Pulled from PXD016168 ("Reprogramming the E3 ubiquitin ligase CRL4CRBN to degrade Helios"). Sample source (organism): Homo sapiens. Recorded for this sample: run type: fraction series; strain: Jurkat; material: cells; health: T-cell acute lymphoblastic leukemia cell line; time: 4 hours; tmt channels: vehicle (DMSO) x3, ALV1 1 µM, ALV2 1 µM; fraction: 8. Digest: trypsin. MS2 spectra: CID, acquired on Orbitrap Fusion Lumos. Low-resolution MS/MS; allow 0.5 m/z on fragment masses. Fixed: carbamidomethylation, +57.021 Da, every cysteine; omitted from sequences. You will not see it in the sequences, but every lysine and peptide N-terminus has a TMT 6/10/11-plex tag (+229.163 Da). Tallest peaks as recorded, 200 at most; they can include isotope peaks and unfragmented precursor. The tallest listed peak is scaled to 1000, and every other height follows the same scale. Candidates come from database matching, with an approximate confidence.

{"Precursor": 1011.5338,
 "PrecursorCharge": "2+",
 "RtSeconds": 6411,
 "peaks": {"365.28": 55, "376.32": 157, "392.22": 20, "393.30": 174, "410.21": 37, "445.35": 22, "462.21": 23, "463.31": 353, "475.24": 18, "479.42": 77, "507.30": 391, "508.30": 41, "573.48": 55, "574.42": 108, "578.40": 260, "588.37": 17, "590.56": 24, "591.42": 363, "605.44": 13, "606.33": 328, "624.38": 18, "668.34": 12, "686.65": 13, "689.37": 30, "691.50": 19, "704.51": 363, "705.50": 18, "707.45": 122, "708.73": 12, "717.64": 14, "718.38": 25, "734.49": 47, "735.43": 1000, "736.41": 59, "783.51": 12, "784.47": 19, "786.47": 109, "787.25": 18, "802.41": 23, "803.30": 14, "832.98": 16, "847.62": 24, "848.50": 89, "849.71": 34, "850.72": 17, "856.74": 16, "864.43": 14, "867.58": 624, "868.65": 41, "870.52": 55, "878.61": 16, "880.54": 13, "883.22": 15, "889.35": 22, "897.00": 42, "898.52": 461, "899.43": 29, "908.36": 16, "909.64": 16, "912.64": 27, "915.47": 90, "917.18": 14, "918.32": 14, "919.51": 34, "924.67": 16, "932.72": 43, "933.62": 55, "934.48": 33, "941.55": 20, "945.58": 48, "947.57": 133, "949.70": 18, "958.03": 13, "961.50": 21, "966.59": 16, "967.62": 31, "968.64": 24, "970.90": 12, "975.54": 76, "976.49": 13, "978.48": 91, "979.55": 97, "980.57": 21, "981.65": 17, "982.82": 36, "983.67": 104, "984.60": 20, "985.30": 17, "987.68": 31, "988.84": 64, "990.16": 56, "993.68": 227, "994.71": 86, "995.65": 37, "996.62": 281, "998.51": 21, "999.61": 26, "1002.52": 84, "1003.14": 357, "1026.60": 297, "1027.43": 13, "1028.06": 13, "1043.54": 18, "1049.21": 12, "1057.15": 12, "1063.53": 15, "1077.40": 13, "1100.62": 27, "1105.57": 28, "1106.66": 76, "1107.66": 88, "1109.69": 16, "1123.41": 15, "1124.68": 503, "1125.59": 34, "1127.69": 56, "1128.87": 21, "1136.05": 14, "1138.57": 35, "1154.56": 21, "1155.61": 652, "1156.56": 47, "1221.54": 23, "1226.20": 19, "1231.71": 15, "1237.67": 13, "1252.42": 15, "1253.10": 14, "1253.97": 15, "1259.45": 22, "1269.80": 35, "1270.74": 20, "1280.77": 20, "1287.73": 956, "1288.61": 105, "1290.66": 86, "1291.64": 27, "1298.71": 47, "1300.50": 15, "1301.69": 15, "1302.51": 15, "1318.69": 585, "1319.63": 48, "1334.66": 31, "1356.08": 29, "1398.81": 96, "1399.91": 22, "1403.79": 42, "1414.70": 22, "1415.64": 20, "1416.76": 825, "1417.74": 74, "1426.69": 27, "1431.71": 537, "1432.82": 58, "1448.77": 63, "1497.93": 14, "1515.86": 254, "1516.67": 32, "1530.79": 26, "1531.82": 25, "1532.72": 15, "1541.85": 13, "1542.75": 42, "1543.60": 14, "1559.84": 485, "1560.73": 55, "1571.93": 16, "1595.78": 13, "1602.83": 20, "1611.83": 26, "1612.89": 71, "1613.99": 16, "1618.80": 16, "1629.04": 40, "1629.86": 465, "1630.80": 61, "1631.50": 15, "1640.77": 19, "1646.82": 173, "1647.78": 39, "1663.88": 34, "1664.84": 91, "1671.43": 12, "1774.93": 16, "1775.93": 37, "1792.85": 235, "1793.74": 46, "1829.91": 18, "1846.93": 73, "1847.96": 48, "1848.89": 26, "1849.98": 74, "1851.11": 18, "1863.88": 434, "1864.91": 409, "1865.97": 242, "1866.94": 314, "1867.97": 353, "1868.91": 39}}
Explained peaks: 365.28 (a1) | 376.32 (y1) | 393.30 (b1) | 445.35 (y2-H2O) | 463.31 (y2) | 479.42 (a2) | 507.30 (b2) | 508.30 (b2 iso1) | 573.48 (y3-H2O) | 574.42 (y3-NH3) | 578.40 (a3) | 591.42 (y3) | 606.33 (b3) | 704.51 (y4) | 705.50 (y4 iso1) | 707.45 (a4) | 718.38 (b4-NH3) | 735.43 (b4) | 736.41 (b4 iso1) | 867.58 (y5) | 868.65 (y5 iso1) | 870.52 (a5) | 898.52 (b5) | 899.43 (b5 iso1) | 979.55 (y6-NH3) | 980.57 (y6-NH3 iso1) | 996.62 (y6) | 1002.52 (precursor-H2O^2) | 1026.60 (b6) | 1027.43 (b6 iso1) | 1106.66 (y7-H2O) | 1107.66 (y7-NH3) | 1124.68 (y7) | 1125.59 (y7 iso1) | 1138.57 (b7-NH3) | 1155.61 (b7) | 1156.56 (b7 iso1) | 1269.80 (y8-H2O) | 1287.73 (y8) | 1288.61 (y8 iso1) | 1290.66 (a8) | 1318.69 (b8) | 1319.63 (b8 iso1) | 1398.81 (y9-H2O) | 1399.91 (y9-H2O iso1) | 1403.79 (a9) | 1414.70 (b9-NH3) | 1415.64 (b9-NH3 iso1) | 1416.76 (y9) | 1417.74 (y9 iso1) | 1431.71 (b9) | 1432.82 (b9 iso1) | 1515.86 (y10) | 1516.67 (y10 iso1) | 1542.75 (b10-NH3) | 1543.60 (b10-NH3 iso1) | 1559.84 (b10) | 1560.73 (b10 iso1) | 1611.83 (y11-H2O) | 1612.89 (y11-NH3) | 1613.99 (y11-NH3 iso1) | 1629.86 (y11) | 1630.80 (y11 iso1) | 1646.82 (b11) | 1647.78 (b11 iso1)
Proposed sequence: YNVEYQEYLQSK
Certainty: near certain, 99%
Elemental formula: C87[13C]8H142N18[15N]2O28
Theoretical neutral mass: 2021.0512 Da
Precursor mass error: +0.9 ppm
Intensity explained: 67%
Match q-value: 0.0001
Taxon: Homo sapiens